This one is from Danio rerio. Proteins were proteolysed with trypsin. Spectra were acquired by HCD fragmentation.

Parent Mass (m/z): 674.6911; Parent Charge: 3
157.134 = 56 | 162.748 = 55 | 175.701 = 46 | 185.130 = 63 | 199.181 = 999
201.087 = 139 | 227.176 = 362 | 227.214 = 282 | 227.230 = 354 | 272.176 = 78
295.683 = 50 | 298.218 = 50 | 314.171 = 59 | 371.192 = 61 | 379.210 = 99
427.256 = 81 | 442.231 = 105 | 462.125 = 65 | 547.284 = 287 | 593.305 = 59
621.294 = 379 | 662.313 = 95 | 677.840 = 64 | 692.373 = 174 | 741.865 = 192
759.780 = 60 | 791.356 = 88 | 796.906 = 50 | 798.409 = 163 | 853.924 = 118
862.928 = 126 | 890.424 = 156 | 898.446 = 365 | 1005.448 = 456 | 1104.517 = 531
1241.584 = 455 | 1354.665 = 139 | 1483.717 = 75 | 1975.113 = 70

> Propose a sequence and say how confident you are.
LIAEIGAIHVDVEDTSPSR [confident]

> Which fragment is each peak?
  547.284 y5
  662.313 y6 +D
  791.356 y7 +E
  890.424 y8 +V
  1005.448 y9 +D
  1104.517 y10 +V
  1241.584 y11 +H
  621.294 y11²⁺
  1354.665 y12 +I
  677.840 y12²⁺
  741.865 y14²⁺ +GA
  798.409 y15²⁺ +I
  862.928 y16²⁺ +E
  898.446 y17²⁺ +A
  227.176 b2 +LI
  298.218 b3 +A
  427.256 b4 +E
  853.924 y16-H2O²⁺
  199.181 a2
  157.134 int(IA-CO)
  185.130 int(IA)
  201.087 int(AE)
  314.171 int(IAE)
  371.192 int(AEIG)
  379.210 int(GAIH)

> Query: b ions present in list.
b2, b3 and b4.

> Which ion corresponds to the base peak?
Assignment for m/z 199.181: a2, i.e. the first 2 residues (LI), charge 1+, minus CO.

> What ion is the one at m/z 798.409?
It is y15²⁺ at m/z 798.409: the last 15 residues (IGAIHVDVEDTSPSR), charge 2+.

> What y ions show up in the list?
y5, y6, y7, y8, y9, y10, y11, y12, y14, y15, y16 and y17.